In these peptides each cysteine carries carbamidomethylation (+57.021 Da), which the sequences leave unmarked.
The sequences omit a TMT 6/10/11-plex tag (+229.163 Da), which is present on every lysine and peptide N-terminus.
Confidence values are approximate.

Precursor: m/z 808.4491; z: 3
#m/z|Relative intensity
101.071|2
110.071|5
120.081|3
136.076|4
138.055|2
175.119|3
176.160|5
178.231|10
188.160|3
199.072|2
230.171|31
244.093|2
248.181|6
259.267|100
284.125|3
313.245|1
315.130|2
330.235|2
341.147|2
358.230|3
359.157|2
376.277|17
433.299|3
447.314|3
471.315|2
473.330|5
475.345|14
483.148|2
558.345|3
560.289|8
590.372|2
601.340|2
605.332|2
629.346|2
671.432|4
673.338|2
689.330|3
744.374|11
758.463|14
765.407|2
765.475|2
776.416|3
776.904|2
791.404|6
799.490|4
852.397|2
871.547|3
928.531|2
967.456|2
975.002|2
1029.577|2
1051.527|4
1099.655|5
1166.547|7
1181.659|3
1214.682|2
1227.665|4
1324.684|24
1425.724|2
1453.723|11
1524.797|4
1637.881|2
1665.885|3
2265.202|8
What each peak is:
y1 376.277
y2 475.345
y3 590.372
y5 758.463
y6 871.547
y8 1099.655
y9 1214.682
b1 358.230
b3 560.289
b4 689.330
b5 852.397
b6(2+) 605.332
b7 1324.684
b8 1453.723
b9(2+) 776.904
b10 1665.885
b13(2+) 975.002
a1 330.235
a8 1425.724
a10 1637.881
internal-PAD 284.125
imm Q 101.071
imm Y 136.076
tag ion 230.171
Proposed peptide: QSDEYKN[Deamidated]EVLPADVK (firm)
Molecular formula: C99[13C]12H178N21[15N]3O35
Calculated mass: 2422.3200 Da
Explained intensity: 41%
Backbone bonds with an ion: 12 of 14
Taxon: Bacillus subtilis
Observed mass: 2422.325 Da

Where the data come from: In terms of species, the sample is from Bacillus subtilis PY79. Spores lysed in 8 M urea, reduced with TCEP, alkylated with chloroacetamide, digested with LysC and trypsin, C18 desalted, TMT10plex labelled, high-pH reversed-phase fractionated into 8 fractions; nano-UPLC C18 with Orbitrap Fusion Lumos HCD data-dependent acquisition. Enzymatic digestion was performed using trypsin.